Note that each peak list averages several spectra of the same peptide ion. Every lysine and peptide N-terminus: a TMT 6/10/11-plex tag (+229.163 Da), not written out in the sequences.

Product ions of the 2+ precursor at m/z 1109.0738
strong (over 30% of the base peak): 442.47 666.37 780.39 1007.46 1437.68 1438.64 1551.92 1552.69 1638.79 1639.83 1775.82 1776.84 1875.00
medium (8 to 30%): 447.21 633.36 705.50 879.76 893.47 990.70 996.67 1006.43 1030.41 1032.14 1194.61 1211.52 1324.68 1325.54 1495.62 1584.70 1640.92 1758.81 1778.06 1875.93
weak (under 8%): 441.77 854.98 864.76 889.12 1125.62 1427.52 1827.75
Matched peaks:
y5: 447.21
y6: 633.36
y7: 780.39
y8: 893.47
y9: 1007.46
y13: 1437.68
y15: 1551.92
y16: 1638.79
y17: 1775.82
y18: 1875.00
b2: 442.47
b4: 666.37
b11: 1324.68
b13: 1584.70
b15: 1827.75
y17-NH3: 1758.81
b5-H2O: 705.50
b8-H2O: 1006.43
a8: 996.67
b11 M+1: 1325.54
y13 M+1: 1438.64
y16 M+1: 1639.83
y17 M+1: 1776.84
y18 M+1: 1875.93
Putative IDs:
* LVHSGGPFGENIFWGSAGR (0.99)
Mods: only the fixed ones
Formula: C99[13C]4H150N27[15N]O27
Calculated monoisotopic mass: 2216.1330 Da
Cleavages seen: 11 of 18

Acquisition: The sample was obtained from Zea mays. Fragmentation used: CID. Fragments were measured at unit resolution, so match them within 0.5 m/z.